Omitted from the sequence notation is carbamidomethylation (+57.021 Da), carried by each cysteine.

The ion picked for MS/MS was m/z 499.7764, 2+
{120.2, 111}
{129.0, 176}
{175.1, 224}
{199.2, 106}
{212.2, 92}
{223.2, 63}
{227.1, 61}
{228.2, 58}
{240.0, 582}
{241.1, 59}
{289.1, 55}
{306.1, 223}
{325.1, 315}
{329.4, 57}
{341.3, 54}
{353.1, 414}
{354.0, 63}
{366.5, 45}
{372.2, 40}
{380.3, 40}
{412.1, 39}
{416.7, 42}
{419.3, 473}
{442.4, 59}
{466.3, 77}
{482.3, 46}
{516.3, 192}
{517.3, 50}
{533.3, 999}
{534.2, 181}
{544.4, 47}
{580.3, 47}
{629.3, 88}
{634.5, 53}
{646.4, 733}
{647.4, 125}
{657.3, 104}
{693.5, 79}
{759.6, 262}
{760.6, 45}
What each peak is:
y(1): 175.1
y(2): 306.1
y(3): 419.3
y(4): 533.3
y(5): 646.4
y(6): 759.6
y(6) 2+: 380.3
b(2): 240.0
b(3): 353.1
b(4): 466.3
b(5): 580.3
b(6): 693.5
y(2)-NH3: 289.1
y(4)-NH3: 516.3
y(5)-NH3: 629.3
b(2)-NH3: 223.2
a(2): 212.2
a(3): 325.1
b(3) 13C: 354.0
y(4)-NH3 13C: 517.3
y(4) 13C: 534.2
y(5) 13C: 647.4
y(6) 13C: 760.6
Call: [Gln->pyro-Glu]-QQILNLMR
Confidence: 99%
Theoretical neutral mass: 997.5379 Da
Cleavages seen: 6 of 7
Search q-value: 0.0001
Measured neutral mass: 997.538 Da
Order not shown by the fragments: Q1-Q2

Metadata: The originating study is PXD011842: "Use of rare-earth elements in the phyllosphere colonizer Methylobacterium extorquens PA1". The sample derives from Methylorubrum extorquens PA1. Sample details: strain: PA1; material: bacterial cells. Proteolytic enzyme: trypsin. The instrument was Orbitrap Fusion, and the fragmentation method was HCD. Fragment masses are of low resolution, good to about 0.5 m/z.